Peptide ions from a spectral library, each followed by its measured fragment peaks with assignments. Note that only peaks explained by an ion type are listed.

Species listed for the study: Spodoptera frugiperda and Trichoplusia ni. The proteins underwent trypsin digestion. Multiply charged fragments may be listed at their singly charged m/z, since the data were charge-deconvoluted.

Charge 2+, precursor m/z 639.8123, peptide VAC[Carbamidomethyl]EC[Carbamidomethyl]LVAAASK
129.10	54	y1-H2O
130.09	24	y1-NH3
133.04	100	imm C(cam)
143.12	62	a2
147.11	42	y1
171.11	41	b2
216.13	11	y2-H2O
234.14	38	y2
305.18	34	y3
331.14	22	b3
373.19	13	int. C[Carbamidomethyl]LV
376.22	39	y4
447.26	74	y5
450.11	26	int. C[Carbamidomethyl]EC[Carbamidomethyl]
546.33	46	y6
563.19	11	int. C[Carbamidomethyl]EC[Carbamidomethyl]L
659.41	34	y7
819.44	64	y8
930.47	11	y9-H2O
948.48	49	y9
1090.50	12	y10-H2O
1108.51	32	y10
1179.55	10	y11
Match confidence: 0.99

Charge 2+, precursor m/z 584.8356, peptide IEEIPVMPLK
129.10	9	y1-H2O
130.09	6	y1-NH3
147.11	20	y1
169.13	14	int. PV-CO
183.15	12	int. IP-CO
197.13	38	int. PV
211.14	14	int. IP
215.14	81	a2
225.12	1	b2-H2O
229.10	1	int. MP
231.10	2	int. EE-CO
241.08	5	int. EE-H2O
242.19	1	y2-H2O
243.13	90	b2
259.09	17	int. EE
260.20	9	y2
310.21	2	int. IPV
322.18	1	int. EIP-H2O
328.17	15	int. PVM
339.24	6	y3-H2O
340.19	3	int. EIP
342.18	6	int. MPL
344.18	4	a3
354.17	4	b3-H2O
357.25	100	y3
372.18	47	b3
425.22	5	int. PVMP
439.26	3	int. EIPV
441.25	2	int. IPVM
469.23	1	int. EEIP
470.28	3	y4-H2O
488.29	31	y4
538.31	5	int. PVMPL
587.36	4	y5
684.41	80	y6
797.50	9	y7
908.52	3	y8-H2O
926.54	13	y8
1055.58	7	y9
Match confidence: 0.99